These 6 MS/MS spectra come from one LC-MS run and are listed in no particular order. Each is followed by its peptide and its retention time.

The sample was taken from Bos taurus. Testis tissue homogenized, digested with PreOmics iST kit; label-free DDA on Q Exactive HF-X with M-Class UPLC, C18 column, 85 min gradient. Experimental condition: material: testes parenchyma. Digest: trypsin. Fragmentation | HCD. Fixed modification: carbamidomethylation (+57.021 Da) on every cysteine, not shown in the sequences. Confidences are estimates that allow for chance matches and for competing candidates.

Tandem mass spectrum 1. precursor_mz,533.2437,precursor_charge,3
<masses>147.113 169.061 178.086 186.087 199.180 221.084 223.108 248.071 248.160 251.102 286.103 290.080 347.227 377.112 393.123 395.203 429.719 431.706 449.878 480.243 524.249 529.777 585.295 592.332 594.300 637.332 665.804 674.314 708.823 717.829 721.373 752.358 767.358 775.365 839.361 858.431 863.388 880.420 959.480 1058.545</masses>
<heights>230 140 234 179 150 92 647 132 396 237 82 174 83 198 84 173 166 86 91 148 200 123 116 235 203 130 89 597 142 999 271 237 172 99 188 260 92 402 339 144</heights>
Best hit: YSCEVTHEGSTVTK (99%)
What each peak is: 717.83: y13^2+, 223.11: a2, 674.31: y12^2+, 248.16: y2, 959.48: y9, 721.37: y7, 858.43: y8, 251.10: b2, 592.33: y6, 147.11: y1, 594.30: y11^2+, 377.11: SCE internal, 290.08: CE internal, 429.72: y8^2+, 480.24: y9^2+, 1058.55: y10, 708.82: y13-H2O^2+, 248.07: SC internal, 529.78: y10^2+, 585.30: y11-H2O^2+, 449.88: y12^3+, 665.80: y12-NH3^2+, 393.12: b3-H2O, 347.23: y3
Elution time: 27.0 minutes

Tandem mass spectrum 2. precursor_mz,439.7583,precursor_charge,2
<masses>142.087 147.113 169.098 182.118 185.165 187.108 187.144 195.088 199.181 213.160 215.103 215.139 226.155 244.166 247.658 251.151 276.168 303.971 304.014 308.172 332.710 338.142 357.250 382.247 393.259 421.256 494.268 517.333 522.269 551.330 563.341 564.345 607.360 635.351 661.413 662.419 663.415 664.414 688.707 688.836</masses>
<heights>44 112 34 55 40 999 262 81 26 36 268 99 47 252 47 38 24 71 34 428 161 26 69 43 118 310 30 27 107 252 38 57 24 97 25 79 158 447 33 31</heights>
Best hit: DVLGHIPK (99%)
What each peak is: 187.11: a2, 664.41: y6, 308.17: LGH internal, 421.26: LGHI internal, 215.10: b2, 551.33: y5, 244.17: y2, 332.71: y6^2+, 147.11: y1, 522.27: b5, 635.35: b6, 195.09: GH internal, 357.25: y3, 247.66: y4^2+, 226.16: y2-H2O, 382.25: y7^2+, 185.17: VL-CO internal, 251.15: HI internal, 213.16: VL internal, 607.36: a6, 276.17: y5^2+
Elution time: 74.4 minutes

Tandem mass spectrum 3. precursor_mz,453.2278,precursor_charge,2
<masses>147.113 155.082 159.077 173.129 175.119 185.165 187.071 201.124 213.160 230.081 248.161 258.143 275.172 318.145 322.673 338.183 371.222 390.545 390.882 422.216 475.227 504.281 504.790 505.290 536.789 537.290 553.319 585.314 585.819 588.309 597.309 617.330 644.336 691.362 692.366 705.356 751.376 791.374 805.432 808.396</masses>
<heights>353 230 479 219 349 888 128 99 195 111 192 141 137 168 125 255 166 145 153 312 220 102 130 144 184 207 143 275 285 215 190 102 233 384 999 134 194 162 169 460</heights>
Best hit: PGYLANDR (99%)
What each peak is: 808.40: y7, 175.12: y1, 155.08: b2, 475.23: y4, 588.31: y5, 751.38: y6, 318.15: b3, 791.37: y7-NH3
Elution time: 25.6 minutes

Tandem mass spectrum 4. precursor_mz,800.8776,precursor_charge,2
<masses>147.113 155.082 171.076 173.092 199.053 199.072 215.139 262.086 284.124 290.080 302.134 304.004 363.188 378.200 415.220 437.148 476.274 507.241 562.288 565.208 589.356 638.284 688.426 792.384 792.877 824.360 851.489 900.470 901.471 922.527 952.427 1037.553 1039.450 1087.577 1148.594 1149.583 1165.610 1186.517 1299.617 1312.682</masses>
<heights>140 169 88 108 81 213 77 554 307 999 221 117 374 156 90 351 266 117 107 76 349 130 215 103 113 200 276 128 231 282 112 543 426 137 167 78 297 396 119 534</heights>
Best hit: ATELFSQWMESSGK (90%)
What each peak is: 1039.45: y9, 1186.52: y10, 284.12: b3-H2O, 302.13: b3, 824.36: y7, 155.08: b2-H2O, 378.20: y4, 147.11: y1, 638.28: y6, 1299.62: y11, 507.24: y5, 952.43: y8, 173.09: b2, 562.29: b5, 415.22: b4
Elution time: 83.9 minutes

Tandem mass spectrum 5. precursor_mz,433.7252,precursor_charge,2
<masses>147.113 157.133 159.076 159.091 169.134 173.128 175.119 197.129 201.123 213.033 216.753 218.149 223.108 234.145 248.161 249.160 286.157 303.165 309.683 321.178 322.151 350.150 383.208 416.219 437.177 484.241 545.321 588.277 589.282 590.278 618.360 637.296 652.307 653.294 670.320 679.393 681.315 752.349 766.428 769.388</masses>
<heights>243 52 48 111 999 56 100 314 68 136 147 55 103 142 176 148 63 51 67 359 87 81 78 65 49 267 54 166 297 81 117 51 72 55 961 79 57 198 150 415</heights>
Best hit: PVWYSSK (99%)
What each peak is: 169.13: a2, 670.32: y5, 769.39: y6, 321.18: y3, 197.13: b2, 484.24: y4, 147.11: y1, 234.15: y2, 159.09: immonium W, 350.15: WY internal, 383.21: b3, 652.31: y5-H2O, 286.16: VW internal, 653.29: y5-NH3, 303.17: y3-H2O
Elution time: 36.9 minutes

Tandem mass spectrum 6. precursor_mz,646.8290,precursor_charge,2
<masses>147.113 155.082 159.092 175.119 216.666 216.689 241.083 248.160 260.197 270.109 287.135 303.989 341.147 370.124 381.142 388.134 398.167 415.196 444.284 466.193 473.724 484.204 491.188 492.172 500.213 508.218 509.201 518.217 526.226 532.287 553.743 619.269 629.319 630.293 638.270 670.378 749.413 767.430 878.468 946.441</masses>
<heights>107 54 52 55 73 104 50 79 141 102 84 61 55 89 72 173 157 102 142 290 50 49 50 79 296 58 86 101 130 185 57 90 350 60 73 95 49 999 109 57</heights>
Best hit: GPDQQPPEPVTK (99%)
What each peak is: 767.43: y7, 398.17: b4, 444.28: y4, 526.23: b5, 878.47: y8-NH3, 147.11: y1, 270.11: b3, 670.38: y6, 509.20: b5-NH3, 248.16: y2, 381.14: b4-NH3, 508.22: b5-H2O, 946.44: b9, 341.15: PDQ internal, 155.08: b2, 749.41: y7-H2O
Elution time: 25.1 minutes